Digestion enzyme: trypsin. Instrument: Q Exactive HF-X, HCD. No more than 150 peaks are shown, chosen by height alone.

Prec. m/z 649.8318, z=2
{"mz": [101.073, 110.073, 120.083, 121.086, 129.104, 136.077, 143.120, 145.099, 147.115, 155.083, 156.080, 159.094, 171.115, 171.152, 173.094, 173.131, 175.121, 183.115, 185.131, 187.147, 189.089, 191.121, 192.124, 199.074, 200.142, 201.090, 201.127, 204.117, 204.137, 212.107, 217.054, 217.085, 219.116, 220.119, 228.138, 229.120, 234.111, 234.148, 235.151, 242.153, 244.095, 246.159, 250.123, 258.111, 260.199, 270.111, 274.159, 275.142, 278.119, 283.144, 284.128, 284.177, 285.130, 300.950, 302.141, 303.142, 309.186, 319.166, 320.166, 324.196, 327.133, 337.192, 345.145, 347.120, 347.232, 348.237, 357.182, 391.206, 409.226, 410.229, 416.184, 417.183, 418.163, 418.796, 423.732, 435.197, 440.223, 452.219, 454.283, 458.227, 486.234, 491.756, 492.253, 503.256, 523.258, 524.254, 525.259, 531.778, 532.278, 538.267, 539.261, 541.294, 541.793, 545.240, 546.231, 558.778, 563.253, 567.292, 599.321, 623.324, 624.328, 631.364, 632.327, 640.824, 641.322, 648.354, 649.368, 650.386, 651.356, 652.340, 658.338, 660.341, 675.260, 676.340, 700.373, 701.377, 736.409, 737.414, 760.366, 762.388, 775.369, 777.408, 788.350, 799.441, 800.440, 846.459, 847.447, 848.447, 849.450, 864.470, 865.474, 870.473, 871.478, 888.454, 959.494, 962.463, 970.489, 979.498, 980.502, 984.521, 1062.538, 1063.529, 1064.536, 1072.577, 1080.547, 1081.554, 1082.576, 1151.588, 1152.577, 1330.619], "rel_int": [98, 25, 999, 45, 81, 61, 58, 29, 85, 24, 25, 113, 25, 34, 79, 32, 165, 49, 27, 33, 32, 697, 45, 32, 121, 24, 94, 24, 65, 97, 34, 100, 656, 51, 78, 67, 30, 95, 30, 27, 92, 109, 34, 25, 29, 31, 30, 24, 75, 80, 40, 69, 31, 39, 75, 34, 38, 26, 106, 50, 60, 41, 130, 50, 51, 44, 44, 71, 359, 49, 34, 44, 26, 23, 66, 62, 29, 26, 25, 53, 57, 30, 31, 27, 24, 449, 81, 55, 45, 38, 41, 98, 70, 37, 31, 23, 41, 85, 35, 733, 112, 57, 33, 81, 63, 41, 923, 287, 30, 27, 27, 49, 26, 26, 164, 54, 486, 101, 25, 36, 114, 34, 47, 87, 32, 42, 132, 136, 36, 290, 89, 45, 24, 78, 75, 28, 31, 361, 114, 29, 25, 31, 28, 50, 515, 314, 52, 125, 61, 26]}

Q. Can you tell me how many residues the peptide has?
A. The peptide has 11 residues.

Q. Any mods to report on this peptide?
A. No, none.

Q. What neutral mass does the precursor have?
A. Neutral mass = 2 × (m/z − 1.00728) = 1297.649 Da.

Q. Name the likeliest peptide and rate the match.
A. FATDQLVDYAR
Reliability: very strong, 99%
Other contenders: n/a

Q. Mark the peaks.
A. Q immonium 101.073, F immonium 120.083, F immonium M+1 121.086, Y immonium 136.077, int. AT-CO 145.099, int. AT-H2O 155.083, int. AT 173.094, y1 175.121, int. TD-CO 189.089, a2 191.121, a2 M+1 192.124, int. TD-H2O 199.074, int. TD 217.085, b2 219.116, b2 M+1 220.119, int. QL 242.153, int. DQ 244.095, y2 246.159, b3 320.166, int. TDQ-H2O 327.133, int. TDQ 345.145, int. DQL 357.182, y3 409.226, y3 M+1 410.229, int. ATDQ 416.184, b4-H2O 417.183, y7-H2O 2+ 423.732, b4 435.197, int. TDQL 458.227, y4 524.254, y4 M+1 525.259, y9-H2O 2+ 531.778, y9-H2O 2+ M+1 532.278, b5-H2O 545.240, b5-NH3 546.231, b5 563.253, y10-H2O 2+ 567.292, y5 623.324, y5 M+1 624.328, precursor-H2O 2+ 640.824, precursor-H2O 2+ M+1 641.322, b6 676.340, y6 736.409, y6 M+1 737.414, y7-H2O 846.459, y7-NH3 847.447, y7-NH3 M+1 848.447, y7-NH3 M+2 849.450, y7 864.470, y7 M+1 865.474, y8-NH3 962.463, y8 979.498, y8 M+1 980.502, y9-H2O 1062.538, y9-NH3 1063.529, y9-NH3 M+1 1064.536, y9 1080.547, y9 M+1 1081.554, y10 1151.588

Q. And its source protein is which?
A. Adenine phosphoribosyltransferase (apt, A0A1D2L5C2, Brochothrix thermosphacta), residues 38 to 48.

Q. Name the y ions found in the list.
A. y1, y2, y3, y4, y5, y6, y7, y8, y9 and y10.